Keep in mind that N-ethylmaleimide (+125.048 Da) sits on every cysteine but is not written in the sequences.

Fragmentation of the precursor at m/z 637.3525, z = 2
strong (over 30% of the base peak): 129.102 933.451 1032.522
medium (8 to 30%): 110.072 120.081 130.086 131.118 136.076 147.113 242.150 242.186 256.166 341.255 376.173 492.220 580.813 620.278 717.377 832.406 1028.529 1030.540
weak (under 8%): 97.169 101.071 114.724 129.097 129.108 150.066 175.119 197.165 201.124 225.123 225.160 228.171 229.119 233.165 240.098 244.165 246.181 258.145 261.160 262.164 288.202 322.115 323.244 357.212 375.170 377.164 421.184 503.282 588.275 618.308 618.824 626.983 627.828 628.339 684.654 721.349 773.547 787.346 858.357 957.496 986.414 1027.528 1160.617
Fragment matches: 147.113 [y1 +K], 246.181 [y2 +V], 503.282 [y4 +QE], 618.308 [y5 +D], 717.377 [y6 +V], 832.406 [y7 +D], 933.451 [y8 +T], 1032.522 [y9 +V], 1160.617 [y10 +K], 580.813 [y10^2], 242.186 [b2 +LK], 341.255 [b3 +V], 1028.529 [b9], 129.102 [y1-H2O], 130.086 [y1-NH3], 228.171 [y2-H2O], 357.212 [y3-H2O], 225.160 [b2-NH3], 323.244 [b3-H2O], 201.124 [internal VT], 229.119 [internal EV], 101.071 [imm. Q]
Best match: LKVTDVDQEVK
Assignment confidence: secure
Modified residues: none
Elemental formula: C55H96N14O20
Calculated mass: 1272.6925 Da
Mass error: -1.6 ppm
Explained intensity: 62%
Protein: Cullin-associated NEDD8-dissociated protein 1 (Cand1, Q9VKY2)
Protein positions: 575-585
Measured neutral mass: 1272.690 Da

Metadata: Biological source: Drosophila melanogaster. Recorded for this sample: strain: S2R+; material: cells; genotype: control knockdown (lacZ dsRNA). Cleavage enzyme: trypsin. The instrument in this experiment was Q Exactive Plus; ions were fragmented by HCD.